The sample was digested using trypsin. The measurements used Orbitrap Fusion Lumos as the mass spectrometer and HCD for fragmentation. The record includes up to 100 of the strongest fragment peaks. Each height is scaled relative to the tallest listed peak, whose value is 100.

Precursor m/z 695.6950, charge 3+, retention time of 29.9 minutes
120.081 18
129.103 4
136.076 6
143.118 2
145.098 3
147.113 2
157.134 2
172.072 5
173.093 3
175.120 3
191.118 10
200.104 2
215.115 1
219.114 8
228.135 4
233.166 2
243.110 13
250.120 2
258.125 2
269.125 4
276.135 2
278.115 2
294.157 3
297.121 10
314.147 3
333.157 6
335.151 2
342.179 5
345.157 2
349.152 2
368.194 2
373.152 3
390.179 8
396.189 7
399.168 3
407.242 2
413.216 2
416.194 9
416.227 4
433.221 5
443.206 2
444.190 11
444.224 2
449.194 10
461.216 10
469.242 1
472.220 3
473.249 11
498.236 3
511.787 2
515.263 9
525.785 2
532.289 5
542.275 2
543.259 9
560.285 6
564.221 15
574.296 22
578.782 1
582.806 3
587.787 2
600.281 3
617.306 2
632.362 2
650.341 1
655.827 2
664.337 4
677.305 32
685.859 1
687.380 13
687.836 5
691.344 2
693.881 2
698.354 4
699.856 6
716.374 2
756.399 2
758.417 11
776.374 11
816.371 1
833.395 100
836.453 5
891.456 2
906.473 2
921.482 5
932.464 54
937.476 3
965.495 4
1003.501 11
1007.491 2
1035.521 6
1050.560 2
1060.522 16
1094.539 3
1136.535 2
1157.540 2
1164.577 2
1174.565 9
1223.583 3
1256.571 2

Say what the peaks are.
m/z 175.120: y(1)
m/z 416.227: y(4)
m/z 473.249: y(5)
m/z 574.296: y(6)
m/z 687.380: y(7)
m/z 758.417: y(8)
m/z 921.482: y(9)
m/z 1035.521: y(10)
m/z 294.157: b(3)
m/z 407.242: b(4)
m/z 937.476: b(9)
m/z 469.242: b(9)++
m/z 1050.560: b(10)
m/z 525.785: b(10)++
m/z 582.806: b(11)++
m/z 664.337: b(12)++
m/z 699.856: b(13)++
m/z 756.399: b(14)++
m/z 215.115: y(2)-NH3
m/z 200.104: y(4)-NH3++
m/z 655.827: b(12)-NH3++
m/z 691.344: b(13)-NH3++
m/z 129.103: a(2)
m/z 136.076: imm(Y)

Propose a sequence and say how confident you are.
VGHLSKEDAINYAITGPSGR
Match confidence: 99%

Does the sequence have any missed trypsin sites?
1 found, after K6.

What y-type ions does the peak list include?
y1, y4, y5, y6, y7, y8, y9 and y10.

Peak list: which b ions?
b3, b4, b9, b10, b11, b12, b13 and b14.